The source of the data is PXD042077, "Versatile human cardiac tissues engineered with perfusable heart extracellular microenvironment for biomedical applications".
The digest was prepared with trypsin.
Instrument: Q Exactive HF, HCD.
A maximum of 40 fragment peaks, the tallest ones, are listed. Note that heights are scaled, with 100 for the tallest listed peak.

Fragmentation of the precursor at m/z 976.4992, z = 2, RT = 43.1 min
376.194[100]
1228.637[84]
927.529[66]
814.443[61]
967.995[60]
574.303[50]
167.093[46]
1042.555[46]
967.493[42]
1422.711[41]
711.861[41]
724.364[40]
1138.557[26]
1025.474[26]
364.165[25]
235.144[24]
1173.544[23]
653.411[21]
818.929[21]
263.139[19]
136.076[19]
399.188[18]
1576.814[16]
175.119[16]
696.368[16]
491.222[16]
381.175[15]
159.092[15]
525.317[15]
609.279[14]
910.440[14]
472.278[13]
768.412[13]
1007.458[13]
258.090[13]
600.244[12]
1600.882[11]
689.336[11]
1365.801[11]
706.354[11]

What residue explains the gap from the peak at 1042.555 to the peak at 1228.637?
Delta = 186.082; match: tryptophan (W) (residue mass 186.079).

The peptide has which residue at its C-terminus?
Arginine (R).

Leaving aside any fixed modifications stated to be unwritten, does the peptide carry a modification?
Yes, namely carbamidomethylation on H6.

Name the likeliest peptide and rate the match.
ESVTLH[Carbamidomethyl]WDLPLIDGGSR (90%)

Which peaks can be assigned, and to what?
159.092 -> W immonium | 175.119 -> y1 | 376.194 -> y4 | 399.188 -> b4-H2O | 491.222 -> y5 | 609.279 -> int(LH[Carbamidomethyl]WD) | 696.368 -> a6 | 706.354 -> b6-H2O | 711.861 -> y12²⁺ | 724.364 -> b6 | 814.443 -> y8 | 818.929 -> y14²⁺ | 910.440 -> b7 | 927.529 -> y9 | 967.493 -> precursor-H2O²⁺ | 967.995 -> precursor-NH3²⁺ | 1007.458 -> b8-H2O | 1025.474 -> b8 | 1042.555 -> y10 | 1138.557 -> b9 | 1228.637 -> y11 | 1422.711 -> y12 | 1576.814 -> b13

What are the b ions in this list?
b6, b7, b8, b9 and b13.